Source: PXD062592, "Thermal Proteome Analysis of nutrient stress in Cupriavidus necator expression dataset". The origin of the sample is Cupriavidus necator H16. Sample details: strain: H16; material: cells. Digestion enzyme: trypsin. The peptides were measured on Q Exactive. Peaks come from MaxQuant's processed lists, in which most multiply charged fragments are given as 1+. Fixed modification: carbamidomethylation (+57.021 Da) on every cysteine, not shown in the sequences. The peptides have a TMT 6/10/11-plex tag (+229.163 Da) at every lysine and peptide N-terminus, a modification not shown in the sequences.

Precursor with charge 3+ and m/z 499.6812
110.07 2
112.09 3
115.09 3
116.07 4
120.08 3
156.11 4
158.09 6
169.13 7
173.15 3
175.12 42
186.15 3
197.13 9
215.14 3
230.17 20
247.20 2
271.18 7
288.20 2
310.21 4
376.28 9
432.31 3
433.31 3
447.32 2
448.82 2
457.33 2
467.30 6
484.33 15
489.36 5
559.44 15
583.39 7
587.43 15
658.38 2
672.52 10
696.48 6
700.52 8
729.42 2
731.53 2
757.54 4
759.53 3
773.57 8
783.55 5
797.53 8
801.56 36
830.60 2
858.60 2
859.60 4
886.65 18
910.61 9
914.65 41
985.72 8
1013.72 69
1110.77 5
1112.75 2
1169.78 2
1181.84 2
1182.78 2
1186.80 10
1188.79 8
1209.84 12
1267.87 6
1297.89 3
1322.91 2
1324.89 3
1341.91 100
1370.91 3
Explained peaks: y1 +R 175.12, y2 +L 288.20, y4 +PV 484.33, y5 +V 583.39, y6 +I 696.48, y7 +T 797.53, y8 +L 910.61, b1 +K 587.43, b2 +L 700.52, b3 +T 801.56, b4 +I 914.65, b5 +V 1013.72, b6 +P 1110.77, b7 +V 1209.84, b8 +L 1322.91, y1-NH3 158.09, y2-NH3 271.18, y4-NH3 467.30, b3-H2O 783.55, b4-H2O^2 448.82, a1 559.44, a2 672.52, a3 773.57, a4 886.65, a5 985.72, a7 1181.84, int. VP-CO 169.13, int. VP 197.13, int. LT 215.14, int. IVP 310.21, immonium R-NH3 112.09, intact tag 230.17
Best candidate: KLTIVPVLR
Confidence in the match: 0.99
Elemental formula: C65[13C]8H131N15[15N]2O15 | Monoisotopic mass: 1496.0220 Da | Bonds covered: 8 of 8 | Protein match: Uracil phosphoribosyltransferase (upp, Q0KD57) | Neutral mass: 1496.022 Da